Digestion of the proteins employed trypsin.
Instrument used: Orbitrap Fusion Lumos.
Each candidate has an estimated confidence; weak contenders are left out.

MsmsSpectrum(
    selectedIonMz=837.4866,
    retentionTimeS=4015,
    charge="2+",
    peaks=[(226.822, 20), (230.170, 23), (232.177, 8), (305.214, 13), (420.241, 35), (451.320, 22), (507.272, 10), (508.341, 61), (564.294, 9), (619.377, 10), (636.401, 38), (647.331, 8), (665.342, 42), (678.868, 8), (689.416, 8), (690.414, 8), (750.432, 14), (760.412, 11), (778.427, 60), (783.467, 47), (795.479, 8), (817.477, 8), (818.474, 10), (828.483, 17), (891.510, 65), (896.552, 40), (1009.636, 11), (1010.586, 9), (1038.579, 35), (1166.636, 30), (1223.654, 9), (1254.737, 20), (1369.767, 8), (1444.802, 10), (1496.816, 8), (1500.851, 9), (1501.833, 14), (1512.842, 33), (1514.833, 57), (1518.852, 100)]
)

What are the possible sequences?
(+304.21)-DSGTILFQGK(+304.21)
How sure: 99%

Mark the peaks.
cleaved tag (305.214), b1 (420.241), y1 (451.320), b2 (507.272), y2 (508.341), b3 (564.294), y3-NH3 (619.377), y3 (636.401), b4-H2O (647.331), b4 (665.342), a5 (750.432), b5-H2O (760.412), b5 (778.427), y4 (783.467), precursor-H2O^2 (828.483), b6 (891.510), y5 (896.552), y6 (1009.636), a7 (1010.586), b7 (1038.579), b8 (1166.636), b9 (1223.654), y9 (1254.737)

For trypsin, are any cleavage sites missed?
Zero missed sites.

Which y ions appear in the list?
y1, y2, y3, y4, y5, y6 and y9.